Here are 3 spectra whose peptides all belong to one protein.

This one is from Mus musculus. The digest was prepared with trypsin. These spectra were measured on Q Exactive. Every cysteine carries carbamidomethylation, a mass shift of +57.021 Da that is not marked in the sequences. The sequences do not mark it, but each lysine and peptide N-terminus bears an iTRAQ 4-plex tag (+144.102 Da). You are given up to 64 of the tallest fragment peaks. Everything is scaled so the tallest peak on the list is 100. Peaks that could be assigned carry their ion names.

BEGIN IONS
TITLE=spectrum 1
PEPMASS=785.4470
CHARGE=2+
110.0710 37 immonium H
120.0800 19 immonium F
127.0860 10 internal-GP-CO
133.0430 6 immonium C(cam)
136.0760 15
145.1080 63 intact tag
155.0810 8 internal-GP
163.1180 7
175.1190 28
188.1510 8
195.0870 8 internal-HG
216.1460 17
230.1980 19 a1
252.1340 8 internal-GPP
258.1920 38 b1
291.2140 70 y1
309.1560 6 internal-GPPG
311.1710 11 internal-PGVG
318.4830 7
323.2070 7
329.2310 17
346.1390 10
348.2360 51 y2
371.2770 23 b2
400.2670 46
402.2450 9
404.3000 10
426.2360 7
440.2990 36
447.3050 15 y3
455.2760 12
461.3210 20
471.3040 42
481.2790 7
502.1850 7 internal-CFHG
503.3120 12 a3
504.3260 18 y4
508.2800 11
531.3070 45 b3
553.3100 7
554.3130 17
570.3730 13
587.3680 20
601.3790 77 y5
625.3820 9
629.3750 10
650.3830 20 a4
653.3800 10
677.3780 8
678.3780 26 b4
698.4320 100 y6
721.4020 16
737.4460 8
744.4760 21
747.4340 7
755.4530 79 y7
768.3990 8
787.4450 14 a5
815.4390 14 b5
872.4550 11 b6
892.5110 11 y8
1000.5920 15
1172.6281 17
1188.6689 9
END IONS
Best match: ILCFHGPPGVGK
Assignment confidence: very high

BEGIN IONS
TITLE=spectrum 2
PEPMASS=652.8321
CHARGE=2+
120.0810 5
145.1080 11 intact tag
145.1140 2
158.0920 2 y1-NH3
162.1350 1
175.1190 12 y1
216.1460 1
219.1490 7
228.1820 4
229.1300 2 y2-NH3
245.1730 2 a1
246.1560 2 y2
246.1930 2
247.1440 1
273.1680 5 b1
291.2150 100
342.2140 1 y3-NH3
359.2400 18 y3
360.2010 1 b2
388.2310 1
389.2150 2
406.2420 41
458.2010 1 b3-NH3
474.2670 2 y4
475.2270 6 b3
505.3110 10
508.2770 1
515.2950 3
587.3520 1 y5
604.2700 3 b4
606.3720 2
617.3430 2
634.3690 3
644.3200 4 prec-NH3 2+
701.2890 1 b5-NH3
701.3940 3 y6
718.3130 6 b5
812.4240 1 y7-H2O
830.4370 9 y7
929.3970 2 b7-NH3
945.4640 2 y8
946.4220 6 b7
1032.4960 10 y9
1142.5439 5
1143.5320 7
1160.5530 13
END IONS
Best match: QSDENLDLAR
Assignment confidence: very high

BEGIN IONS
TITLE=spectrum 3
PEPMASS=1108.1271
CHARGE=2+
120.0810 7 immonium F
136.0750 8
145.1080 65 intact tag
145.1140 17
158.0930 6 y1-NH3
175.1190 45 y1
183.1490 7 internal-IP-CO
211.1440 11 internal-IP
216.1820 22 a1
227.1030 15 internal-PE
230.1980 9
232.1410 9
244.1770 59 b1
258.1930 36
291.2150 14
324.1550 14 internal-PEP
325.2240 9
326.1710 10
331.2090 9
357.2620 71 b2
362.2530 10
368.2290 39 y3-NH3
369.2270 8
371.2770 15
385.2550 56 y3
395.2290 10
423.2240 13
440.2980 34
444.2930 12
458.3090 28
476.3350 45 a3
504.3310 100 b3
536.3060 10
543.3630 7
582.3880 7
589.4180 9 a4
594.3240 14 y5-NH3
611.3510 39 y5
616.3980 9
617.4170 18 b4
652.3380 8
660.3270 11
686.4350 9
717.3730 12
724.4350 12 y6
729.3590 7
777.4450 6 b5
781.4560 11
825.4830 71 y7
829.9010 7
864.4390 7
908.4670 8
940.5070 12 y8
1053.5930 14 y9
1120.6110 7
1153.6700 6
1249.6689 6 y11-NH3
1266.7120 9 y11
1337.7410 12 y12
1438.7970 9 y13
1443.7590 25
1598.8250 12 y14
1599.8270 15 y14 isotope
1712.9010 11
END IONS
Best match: VLFICTANVIDTIPEPLR
Assignment confidence: high

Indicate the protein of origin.
Lon protease homolog, mitochondrial (Lonp1, Q8CGK3).

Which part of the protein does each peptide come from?
QSDENLDLAR (462-471), ILCFHGPPGVGK (507-518), VLFICTANVIDTIPEPLR (622-639).

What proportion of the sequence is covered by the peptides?
4% coverage, from 40 of 949 residues.